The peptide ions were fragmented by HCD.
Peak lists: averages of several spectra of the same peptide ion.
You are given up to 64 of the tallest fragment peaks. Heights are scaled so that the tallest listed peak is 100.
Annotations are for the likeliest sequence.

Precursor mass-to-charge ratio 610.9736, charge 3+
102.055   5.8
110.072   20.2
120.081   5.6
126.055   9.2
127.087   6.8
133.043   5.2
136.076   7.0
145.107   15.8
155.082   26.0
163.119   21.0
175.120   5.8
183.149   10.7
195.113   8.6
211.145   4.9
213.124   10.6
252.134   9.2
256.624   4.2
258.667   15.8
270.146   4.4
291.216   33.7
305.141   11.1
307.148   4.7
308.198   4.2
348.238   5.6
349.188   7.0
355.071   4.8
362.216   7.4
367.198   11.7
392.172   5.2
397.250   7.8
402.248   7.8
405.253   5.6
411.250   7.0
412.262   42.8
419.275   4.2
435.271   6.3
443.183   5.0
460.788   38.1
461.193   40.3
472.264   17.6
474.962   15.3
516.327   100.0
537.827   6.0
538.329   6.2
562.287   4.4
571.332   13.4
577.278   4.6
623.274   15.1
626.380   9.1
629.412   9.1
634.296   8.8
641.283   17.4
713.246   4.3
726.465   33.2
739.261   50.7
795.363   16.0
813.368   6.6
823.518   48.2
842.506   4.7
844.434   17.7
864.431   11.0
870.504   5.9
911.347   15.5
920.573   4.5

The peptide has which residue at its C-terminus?
Lysine, written K.

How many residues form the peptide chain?
Length: 14 residues.

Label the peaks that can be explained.
291.216 is y1 +K[iTRAQ4plex], 419.275 is y2 +Q, 516.327 is y3 +P, 258.667 is y3²⁺, 629.412 is y4 +L, 726.465 is y5 +P, 823.518 is y6 +P, 412.262 is y6²⁺, 920.573 is y7 +P, 460.788 is y7²⁺, 537.827 is y9²⁺ +PG, 305.141 is b1 +[iTRAQ4plex]-C[Carbamidomethyl], 392.172 is b2 +S, 911.347 is b7, 402.248 is y2-NH3, 461.193 is b3-H3PO4, 739.261 is b5-H2O, 813.368 is b7-H3PO4, 127.087 is PG-CO internal, 155.082 is PG internal, 183.149 is PL-CO internal, 195.113 is PP internal, 211.145 is PL internal, 252.134 is PGP internal, 308.198 is PPL internal, 349.188 is PGPP internal, 405.253 is PPPL internal, 133.043 is immonium C(cam), 145.107 is tag ion, 538.329 is y9²⁺ M+1

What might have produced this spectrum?
[iTRAQ4plex]-C[Carbamidomethyl]SS[Phospho]PTPGPPPLPQK[iTRAQ4plex] 0.95